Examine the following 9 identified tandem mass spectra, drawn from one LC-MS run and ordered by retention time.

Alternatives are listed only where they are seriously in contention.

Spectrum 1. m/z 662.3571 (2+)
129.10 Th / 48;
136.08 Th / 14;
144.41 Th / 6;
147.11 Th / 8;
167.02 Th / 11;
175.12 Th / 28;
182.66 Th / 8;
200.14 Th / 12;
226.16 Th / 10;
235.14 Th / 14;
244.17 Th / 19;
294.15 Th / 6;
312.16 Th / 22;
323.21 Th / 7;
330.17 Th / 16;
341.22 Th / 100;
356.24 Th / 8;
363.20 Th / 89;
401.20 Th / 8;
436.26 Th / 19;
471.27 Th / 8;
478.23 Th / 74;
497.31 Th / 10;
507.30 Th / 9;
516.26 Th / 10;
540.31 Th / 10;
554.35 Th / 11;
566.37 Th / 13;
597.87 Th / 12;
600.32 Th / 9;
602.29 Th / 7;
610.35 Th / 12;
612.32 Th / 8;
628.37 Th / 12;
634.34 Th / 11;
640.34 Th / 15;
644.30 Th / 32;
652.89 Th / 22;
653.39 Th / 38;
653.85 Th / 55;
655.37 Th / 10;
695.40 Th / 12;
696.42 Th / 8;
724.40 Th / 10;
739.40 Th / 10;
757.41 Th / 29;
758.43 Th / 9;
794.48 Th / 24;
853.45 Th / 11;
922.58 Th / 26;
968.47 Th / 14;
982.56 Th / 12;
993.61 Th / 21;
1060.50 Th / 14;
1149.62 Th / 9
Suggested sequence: AKRDEYLTATR, probability 99%
Calculated monoisotopic mass: 1322.6943 Da; Error: +4.1 ppm; Source protein: Integrase (DEACI_0319, A0A8S0WQ76); Observed mass: 1322.700 Da
Matched peaks: Imm-Y = 136.08; y1 = 175.12; b2 = 200.14; b3 = 356.24; b4 = 471.27; b9-NH3++ = 516.26; b5 = 600.32; p-NH3++ = 653.85; y6 = 724.40; y7 = 853.45; y8 = 968.47; b10 = 1149.62
Apparently also in the isolation window: ESIAKVEPKPPK (2+), giving y1 = 147.11; y2 = 244.17; b3 = 330.17; y3 = 341.22; b4 = 401.20; y5 = 566.37; b6 = 628.37; b7 = 757.41; y7 = 794.48; y8 = 922.58; b9 = 982.56

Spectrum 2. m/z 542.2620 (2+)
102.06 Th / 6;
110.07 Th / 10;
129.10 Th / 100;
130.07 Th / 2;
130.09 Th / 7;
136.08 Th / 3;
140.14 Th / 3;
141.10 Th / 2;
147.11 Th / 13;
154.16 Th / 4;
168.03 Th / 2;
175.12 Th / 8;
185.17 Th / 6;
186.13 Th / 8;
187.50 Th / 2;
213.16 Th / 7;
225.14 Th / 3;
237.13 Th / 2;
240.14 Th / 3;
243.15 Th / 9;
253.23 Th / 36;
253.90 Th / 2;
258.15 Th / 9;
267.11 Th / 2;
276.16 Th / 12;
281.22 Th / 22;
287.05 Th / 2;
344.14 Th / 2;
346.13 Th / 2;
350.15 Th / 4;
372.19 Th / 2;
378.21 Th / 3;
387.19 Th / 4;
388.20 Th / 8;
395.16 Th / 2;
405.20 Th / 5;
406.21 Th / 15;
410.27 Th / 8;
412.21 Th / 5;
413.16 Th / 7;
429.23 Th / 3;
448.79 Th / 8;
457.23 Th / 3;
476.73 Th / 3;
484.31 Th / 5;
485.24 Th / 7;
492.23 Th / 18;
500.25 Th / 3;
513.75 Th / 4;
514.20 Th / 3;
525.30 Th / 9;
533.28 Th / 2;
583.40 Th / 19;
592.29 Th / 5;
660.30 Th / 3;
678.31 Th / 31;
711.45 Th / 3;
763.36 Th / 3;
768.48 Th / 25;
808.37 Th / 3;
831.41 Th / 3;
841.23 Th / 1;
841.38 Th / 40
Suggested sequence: GGKYWSEEK, probability 99%
Calculated monoisotopic mass: 1082.5033 Da; Error: +5.7 ppm; Source protein: CRISPR-associated protein APE2256 (DEACI_0431, A0A8S0WQR9); Observed mass: 1082.509 Da
Matched peaks: Imm-E = 102.06; y1-H2O = 129.10; y1-NH3 = 130.09; Imm-Y = 136.08; y1 = 147.11; b3-H2O = 225.14; b3 = 243.15; y2-H2O = 258.15; y2 = 276.16; internal-SEE = 346.13; a4 = 378.21; y3-H2O = 387.19; b4-H2O = 388.20; y3 = 405.20; b4 = 406.21; y7-NH3++ = 476.73; y7++ = 485.24; y4 = 492.23; y8++ = 513.75; b5 = 592.29; y5-H2O = 660.30; y5 = 678.31; b7 = 808.37; y6 = 841.38
Apparently also in the isolation window: DAKGQPVLVR (2+), giving y1 = 175.12; b4 = 372.19; b5 = 500.25; y5 = 583.40; y7 = 768.48

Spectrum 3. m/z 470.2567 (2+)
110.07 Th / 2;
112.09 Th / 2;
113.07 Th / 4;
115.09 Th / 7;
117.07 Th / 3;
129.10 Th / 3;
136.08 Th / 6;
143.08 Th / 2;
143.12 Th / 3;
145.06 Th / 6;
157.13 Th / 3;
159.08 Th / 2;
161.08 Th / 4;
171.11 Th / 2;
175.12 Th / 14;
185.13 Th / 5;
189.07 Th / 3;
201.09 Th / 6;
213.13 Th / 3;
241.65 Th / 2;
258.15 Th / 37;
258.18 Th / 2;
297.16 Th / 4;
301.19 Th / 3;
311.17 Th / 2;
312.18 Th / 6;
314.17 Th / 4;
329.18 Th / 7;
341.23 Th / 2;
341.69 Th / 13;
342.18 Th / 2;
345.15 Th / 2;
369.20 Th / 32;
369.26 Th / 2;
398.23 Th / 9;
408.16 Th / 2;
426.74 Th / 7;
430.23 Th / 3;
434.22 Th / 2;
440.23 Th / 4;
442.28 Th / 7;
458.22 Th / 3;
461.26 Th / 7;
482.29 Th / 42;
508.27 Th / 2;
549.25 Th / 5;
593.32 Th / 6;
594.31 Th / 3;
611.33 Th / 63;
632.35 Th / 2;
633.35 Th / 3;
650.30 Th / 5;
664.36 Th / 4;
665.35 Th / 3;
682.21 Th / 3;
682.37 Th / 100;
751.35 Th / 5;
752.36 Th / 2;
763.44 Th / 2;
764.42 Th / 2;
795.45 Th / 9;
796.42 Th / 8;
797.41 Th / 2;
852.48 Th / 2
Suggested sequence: SGLAEIGHR, probability 99%
Calculated monoisotopic mass: 938.4934 Da; Error: +5.8 ppm; Source protein: L-lactate oxidase (DEACI_0320, A0A8S0VVK2); Observed mass: 938.499 Da
Matched peaks: Imm-H = 110.07; Imm-R-NH3 = 112.09; a2 = 117.07; internal-GL-CO = 143.12; b2 = 145.06; internal-LA-CO = 157.13; internal-GL = 171.11; y1 = 175.12; internal-LA = 185.13; internal-AE = 201.09; y4++ = 241.65; b3 = 258.15; y5-H2O++ = 297.16; a4 = 301.19; b4-H2O = 311.17; y2 = 312.18; internal-LAE = 314.17; b4 = 329.18; y6++ = 341.69; y3 = 369.20; y7++ = 398.23; y8++ = 426.74; a5 = 430.23; b5 = 458.22; y4 = 482.29; y5-H2O = 593.32; y5-NH3 = 594.31; y5 = 611.33; y6-H2O = 664.36; y6-NH3 = 665.35; y6 = 682.37; y7 = 795.45; y8 = 852.48

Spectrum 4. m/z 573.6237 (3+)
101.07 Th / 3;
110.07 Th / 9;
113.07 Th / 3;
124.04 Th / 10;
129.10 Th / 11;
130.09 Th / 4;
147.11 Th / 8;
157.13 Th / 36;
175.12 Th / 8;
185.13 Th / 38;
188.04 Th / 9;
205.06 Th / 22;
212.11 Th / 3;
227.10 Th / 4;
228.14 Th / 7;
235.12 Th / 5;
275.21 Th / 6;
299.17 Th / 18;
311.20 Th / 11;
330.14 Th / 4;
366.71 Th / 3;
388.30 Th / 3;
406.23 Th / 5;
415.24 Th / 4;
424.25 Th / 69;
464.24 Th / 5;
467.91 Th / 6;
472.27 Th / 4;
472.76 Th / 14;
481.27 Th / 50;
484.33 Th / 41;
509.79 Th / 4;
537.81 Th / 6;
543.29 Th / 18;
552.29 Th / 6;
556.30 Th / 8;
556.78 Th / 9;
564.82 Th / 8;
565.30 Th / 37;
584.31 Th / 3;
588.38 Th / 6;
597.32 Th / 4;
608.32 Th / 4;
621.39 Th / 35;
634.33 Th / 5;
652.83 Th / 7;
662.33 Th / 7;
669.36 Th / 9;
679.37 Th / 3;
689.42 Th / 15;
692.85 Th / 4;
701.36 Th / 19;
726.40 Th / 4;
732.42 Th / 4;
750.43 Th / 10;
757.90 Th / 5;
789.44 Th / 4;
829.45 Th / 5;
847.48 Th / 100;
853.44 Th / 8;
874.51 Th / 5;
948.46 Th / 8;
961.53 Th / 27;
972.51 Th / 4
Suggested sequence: GM[Oxidation]LPHNSLGAQM[Oxidation]FRK, probability 90%
Calculated monoisotopic mass: 1717.8392 Da; Error: +5.8 ppm; Source protein: Large ribosomal subunit protein uL13 (rplM, A0A8S0XVB5); Observed mass: 1717.849 Da
Matched peaks: Imm-Q = 101.07; Imm-H = 110.07; y1-H2O = 129.10; y1-NH3 = 130.09; y1 = 147.11; b2 = 205.06; y12+++ = 467.91; p-CH4SO+++ = 552.29; y10++ = 584.31; y4 = 597.32; y11++ = 652.83; y12-CH4SO++ = 669.36; y12-NH3++ = 692.85; y12++ = 701.36; y6-CH4SO = 732.42; y13++ = 757.90; y7-CH4SO = 789.44; y7 = 853.44
Apparently also in the isolation window: ALNPEHPVLR (2+), giving y1 = 175.12; b2 = 185.13; b3 = 299.17; y4 = 484.33; y5 = 621.39; b6 = 662.33; y6 = 750.43; y7 = 847.48; y8 = 961.53

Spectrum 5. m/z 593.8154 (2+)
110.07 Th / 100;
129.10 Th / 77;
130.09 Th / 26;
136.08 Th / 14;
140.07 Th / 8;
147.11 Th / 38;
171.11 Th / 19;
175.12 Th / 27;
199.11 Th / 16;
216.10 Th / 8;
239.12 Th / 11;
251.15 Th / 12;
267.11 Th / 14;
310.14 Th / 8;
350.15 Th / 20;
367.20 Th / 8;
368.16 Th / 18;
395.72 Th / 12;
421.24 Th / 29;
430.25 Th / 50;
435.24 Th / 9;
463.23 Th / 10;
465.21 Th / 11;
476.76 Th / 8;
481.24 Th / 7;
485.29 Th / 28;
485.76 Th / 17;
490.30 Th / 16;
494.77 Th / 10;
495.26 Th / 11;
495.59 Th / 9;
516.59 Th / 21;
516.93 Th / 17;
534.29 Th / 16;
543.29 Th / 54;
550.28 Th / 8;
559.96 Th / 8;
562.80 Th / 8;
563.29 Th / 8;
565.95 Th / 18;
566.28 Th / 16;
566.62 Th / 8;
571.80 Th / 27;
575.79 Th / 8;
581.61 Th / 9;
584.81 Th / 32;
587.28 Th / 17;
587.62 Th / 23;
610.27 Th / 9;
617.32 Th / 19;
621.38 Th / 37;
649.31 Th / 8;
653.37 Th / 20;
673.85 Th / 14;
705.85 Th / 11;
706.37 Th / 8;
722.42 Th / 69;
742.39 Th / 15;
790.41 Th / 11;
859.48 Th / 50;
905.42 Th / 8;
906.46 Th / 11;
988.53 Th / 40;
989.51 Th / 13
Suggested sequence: TPEHTGYLLR, probability 99%
Calculated monoisotopic mass: 1185.6142 Da; Error: +1.7 ppm; Source protein: Carbamoyl phosphate synthase large chain (carB, A0A8S0X3P5); Observed mass: 1185.616 Da
Matched peaks: Imm-H = 110.07; Imm-Y = 136.08; a2 = 171.11; y1 = 175.12; b2 = 199.11; internal-HT = 239.12; internal-EH = 267.11; b3-H2O = 310.14; y7-H2O++ = 421.24; y7++ = 430.25; b4 = 465.21; y8-H2O++ = 485.76; y8++ = 494.77; y9-H2O++ = 534.29; y9++ = 543.29; p-H2O++ = 584.81; y5 = 621.38; y6 = 722.42; y7 = 859.48; y8 = 988.53
Apparently also in the isolation window: ETHLM[Oxidation]MLDHYSQKK (3+), giving y1 = 147.11; b3 = 368.16; b4 = 481.24; y4 = 490.30; y5 = 653.37

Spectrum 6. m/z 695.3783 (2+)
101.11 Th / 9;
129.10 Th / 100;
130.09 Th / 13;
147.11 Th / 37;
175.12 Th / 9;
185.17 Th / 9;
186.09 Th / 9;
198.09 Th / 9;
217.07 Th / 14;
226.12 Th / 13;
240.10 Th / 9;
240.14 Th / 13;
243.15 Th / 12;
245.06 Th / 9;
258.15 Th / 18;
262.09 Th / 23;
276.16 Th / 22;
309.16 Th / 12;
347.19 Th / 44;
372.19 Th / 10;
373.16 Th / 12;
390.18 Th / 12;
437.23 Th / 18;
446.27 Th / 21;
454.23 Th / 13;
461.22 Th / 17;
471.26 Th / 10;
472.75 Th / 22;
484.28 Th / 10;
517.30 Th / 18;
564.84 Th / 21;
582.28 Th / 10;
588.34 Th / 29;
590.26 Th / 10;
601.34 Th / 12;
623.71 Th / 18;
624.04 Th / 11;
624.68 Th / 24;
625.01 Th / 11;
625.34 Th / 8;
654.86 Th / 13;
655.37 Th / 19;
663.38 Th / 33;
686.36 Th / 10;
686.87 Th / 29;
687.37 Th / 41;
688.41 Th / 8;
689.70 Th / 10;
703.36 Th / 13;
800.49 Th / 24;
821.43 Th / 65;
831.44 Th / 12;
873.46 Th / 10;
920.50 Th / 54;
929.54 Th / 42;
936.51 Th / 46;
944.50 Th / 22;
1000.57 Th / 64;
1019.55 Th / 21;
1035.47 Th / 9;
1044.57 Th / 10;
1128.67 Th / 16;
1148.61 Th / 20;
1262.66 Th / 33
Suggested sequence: M[Oxidation]NKAELVAAVAEK, probability 99%
Calculated monoisotopic mass: 1388.7334 Da; Error: +6.3 ppm; Source protein: Bacterial DNA-binding protein (DEACI_0534, A0A8S0X396); Observed mass: 1388.742 Da
Matched peaks: Imm-K = 101.11; y1-H2O = 129.10; y1-NH3 = 130.09; y1 = 147.11; b2-CH4SO = 198.09; b2-NH3 = 245.06; y2-H2O = 258.15; b2 = 262.09; y2 = 276.16; y3 = 347.19; b3-NH3 = 373.16; b3 = 390.18; b8++ = 437.23; y4 = 446.27; b4 = 461.22; b9++ = 472.75; y5 = 517.30; y11++ = 564.84; y6 = 588.34; b5 = 590.26; p-CH4SO++ = 663.38; p-H2O++ = 686.36; p-NH3++ = 686.87; p-NH3++ isotope = 687.37; b6 = 703.36; y8 = 800.49; b8 = 873.46; y9 = 929.54; b9 = 944.50; y10 = 1000.57; y11 = 1128.67
Apparently also in the isolation window: KNEVVGYVAQAGR (2+), giving y1 = 175.12; b2 = 243.15; b3 = 372.19; b4 = 471.26; y6 = 601.34; y8 = 821.43; y9 = 920.50; y11 = 1148.61; y12 = 1262.66

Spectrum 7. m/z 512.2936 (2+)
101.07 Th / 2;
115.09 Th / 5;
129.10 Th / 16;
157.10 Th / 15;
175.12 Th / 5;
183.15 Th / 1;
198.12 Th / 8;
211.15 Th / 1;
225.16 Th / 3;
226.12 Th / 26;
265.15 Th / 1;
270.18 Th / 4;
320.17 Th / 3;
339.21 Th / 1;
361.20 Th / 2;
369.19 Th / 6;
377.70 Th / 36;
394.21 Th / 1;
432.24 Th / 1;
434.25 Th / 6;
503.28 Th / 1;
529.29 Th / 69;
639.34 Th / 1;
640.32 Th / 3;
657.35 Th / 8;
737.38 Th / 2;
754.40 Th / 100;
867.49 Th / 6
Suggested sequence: GVLPQPAWR, probability 99%
Calculated monoisotopic mass: 1022.5661 Da; Error: +6.3 ppm; Source protein: L-erythro-3,5-diaminohexanoate dehydrogenase (DEACI_2072, A0A8S0XBM3); Observed mass: 1022.573 Da
Matched peaks: Imm-Q = 101.07; a2 = 129.10; b2 = 157.10; y1 = 175.12; internal-LP-CO = 183.15; internal-PQ-CO = 198.12; internal-LP = 211.15; internal-PQ = 226.12; y4++ = 265.15; b3 = 270.18; internal-LPQ = 339.21; y2 = 361.20; y6-NH3++ = 369.19; y6++ = 377.70; internal-PQPA = 394.21; y3 = 432.24; y7++ = 434.25; p-H2O++ = 503.28; y4 = 529.29; y5-NH3 = 640.32; y5 = 657.35; y6-NH3 = 737.38; y6 = 754.40; y7 = 867.49

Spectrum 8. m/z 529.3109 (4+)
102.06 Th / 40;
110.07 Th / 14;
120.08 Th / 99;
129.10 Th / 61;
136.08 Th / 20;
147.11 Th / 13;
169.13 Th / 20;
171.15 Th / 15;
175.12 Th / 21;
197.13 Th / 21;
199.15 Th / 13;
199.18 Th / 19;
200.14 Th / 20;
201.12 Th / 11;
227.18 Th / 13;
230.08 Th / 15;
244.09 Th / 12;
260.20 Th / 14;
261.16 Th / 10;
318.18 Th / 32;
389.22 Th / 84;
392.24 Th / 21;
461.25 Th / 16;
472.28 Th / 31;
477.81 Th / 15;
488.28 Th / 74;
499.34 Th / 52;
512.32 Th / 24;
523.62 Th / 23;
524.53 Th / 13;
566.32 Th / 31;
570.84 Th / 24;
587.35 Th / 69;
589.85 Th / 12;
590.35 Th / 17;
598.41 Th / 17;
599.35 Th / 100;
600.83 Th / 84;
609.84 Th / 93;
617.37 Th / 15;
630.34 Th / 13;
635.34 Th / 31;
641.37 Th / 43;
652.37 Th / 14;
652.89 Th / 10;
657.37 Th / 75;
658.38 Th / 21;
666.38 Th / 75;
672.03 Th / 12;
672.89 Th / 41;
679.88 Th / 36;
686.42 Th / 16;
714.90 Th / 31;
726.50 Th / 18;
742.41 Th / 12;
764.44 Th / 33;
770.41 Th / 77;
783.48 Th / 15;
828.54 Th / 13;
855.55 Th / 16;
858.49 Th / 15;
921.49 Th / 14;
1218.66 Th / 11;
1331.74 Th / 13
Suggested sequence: NAEHLSRLPLSLPVVVAGNK, probability 99%
Calculated monoisotopic mass: 2113.2008 Da; Error: +6.5 ppm; Source protein: Protein MutL (DEACI_0130, A0A8S0WKN9); Observed mass: 2113.214 Da
Matched peaks: Imm-E = 102.06; Imm-H = 110.07; y1-H2O = 129.10; y1 = 147.11; internal-PV-CO = 169.13; internal-VV-CO = 171.15; internal-PV = 197.13; internal-VV = 199.15; internal-LS = 201.12; y2 = 261.16; y3 = 318.18; y4 = 389.22; y8++ = 392.24; b8++ = 461.25; y5 = 488.28; b10++ = 566.32; y6 = 587.35; b11-H2O++ = 600.83; b11++ = 609.84; b12-H2O++ = 657.37; b12++ = 666.38; y7 = 686.42; b13++ = 714.90; b14++ = 764.44; y8 = 783.48; b8 = 921.49; b11 = 1218.66; b12 = 1331.74
Apparently also in the isolation window: LRLEEEFGGEVEKVPVKR (4+), giving y1 = 175.12; y4 = 499.34; b4 = 512.32; y5 = 598.41; b5 = 641.37; y6 = 726.50; b6 = 770.41; y7 = 855.55

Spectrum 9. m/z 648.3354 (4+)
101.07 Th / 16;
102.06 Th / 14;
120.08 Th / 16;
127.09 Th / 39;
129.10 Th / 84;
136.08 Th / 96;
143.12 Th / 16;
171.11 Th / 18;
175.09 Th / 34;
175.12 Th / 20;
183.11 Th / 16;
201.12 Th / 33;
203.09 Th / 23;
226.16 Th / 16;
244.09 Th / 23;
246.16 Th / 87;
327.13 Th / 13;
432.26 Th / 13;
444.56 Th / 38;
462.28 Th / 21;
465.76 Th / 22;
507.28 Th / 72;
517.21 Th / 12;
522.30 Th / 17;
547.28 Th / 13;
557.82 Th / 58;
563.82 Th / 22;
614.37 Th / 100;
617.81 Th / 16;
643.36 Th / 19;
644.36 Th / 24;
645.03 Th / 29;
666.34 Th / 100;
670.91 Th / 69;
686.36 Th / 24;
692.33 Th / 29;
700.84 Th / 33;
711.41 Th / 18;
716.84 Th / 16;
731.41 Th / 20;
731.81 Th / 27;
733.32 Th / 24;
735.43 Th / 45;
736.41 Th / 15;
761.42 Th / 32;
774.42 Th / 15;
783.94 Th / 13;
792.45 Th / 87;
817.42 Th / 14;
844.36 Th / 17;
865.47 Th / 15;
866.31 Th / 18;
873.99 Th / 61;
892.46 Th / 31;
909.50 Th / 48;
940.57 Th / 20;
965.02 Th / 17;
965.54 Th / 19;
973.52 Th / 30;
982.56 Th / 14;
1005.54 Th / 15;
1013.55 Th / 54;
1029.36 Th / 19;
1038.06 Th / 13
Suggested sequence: AMDQAQQAYNELLALGVKREDAR, probability 99%
Calculated monoisotopic mass: 2589.2969 Da; Error: +6.0 ppm; Source protein: Flavin-dependent thymidylate synthase (thyX, A0A8S0WLM2); Observed mass: 2589.312 Da
Matched peaks: Imm-Q = 101.07; Imm-E = 102.06; Imm-Y = 136.08; internal-LG-CO = 143.12; internal-LG = 171.11; a2 = 175.09; y1 = 175.12; b2 = 203.09; internal-DQ = 244.09; y2 = 246.16; y8++ = 465.76; b5 = 517.21; y9++ = 522.30; y10++ = 557.82; y11++ = 614.37; y12++ = 670.91; y13++ = 735.43; y6 = 774.42; y14-NH3++ = 783.94; y14++ = 792.45; b8 = 844.36; y15-NH3++ = 865.47; y15++ = 873.99; y16++ = 909.50; y17-NH3++ = 965.02; y17++ = 973.52

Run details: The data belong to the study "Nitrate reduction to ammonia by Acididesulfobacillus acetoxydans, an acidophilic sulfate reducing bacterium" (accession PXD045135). Sample from Acididesulfobacillus acetoxydans. Sample conditions: strain: DSM 29876; material: cells; medium: anoxic basal medium with glycerol and yeast extract; time: mid-exponential phase; treatment: sulfate as electron acceptor (20 mM sulfate). Cleavage enzyme: trypsin. For these measurements the instrument was Orbitrap Exploris 480 and fragmentation was done by HCD.